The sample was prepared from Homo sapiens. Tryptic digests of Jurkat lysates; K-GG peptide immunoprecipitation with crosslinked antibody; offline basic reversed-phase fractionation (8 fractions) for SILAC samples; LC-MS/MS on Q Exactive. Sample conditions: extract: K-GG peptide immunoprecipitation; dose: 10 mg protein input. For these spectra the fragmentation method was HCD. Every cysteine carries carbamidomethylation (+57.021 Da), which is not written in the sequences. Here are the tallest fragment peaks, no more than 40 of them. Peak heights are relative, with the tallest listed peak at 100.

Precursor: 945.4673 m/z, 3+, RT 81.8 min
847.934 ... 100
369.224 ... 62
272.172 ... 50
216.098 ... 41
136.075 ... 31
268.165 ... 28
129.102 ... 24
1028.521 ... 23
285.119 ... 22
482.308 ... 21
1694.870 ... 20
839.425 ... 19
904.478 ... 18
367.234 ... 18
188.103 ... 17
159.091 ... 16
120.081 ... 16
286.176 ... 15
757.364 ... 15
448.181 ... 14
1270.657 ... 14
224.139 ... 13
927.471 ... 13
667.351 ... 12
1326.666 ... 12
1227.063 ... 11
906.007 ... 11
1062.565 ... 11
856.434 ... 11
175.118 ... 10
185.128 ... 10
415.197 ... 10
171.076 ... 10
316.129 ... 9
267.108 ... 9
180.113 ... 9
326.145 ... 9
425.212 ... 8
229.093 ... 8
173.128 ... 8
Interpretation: [Acetyl]-KNSSYFADWLPNNVKTAVCDIPPR
Confidence in the match: 0.90
Other possibilities: none in contention
Modified residues: acetylation on the N-terminus | Molecular formula: C127H192N34O38S | Monoisotopic mass: 2833.3857 Da | Precursor error: -2.0 ppm | Matched intensity: 38% | Neutral mass: 2833.380 Da | Residues whose order the peaks leave open: K1-K15, C19-D20
Peak identities:
imm F	120.08
imm Y	136.08
imm W	159.09
y(1)	175.12
y(2)	272.17
internal PNN	326.15
y(3)	369.22
internal DWL	415.20
internal PNNV	425.21
y(4)	482.31
y(6)	757.36
y(7)	856.43
y(8)	927.47
y(9)	1028.52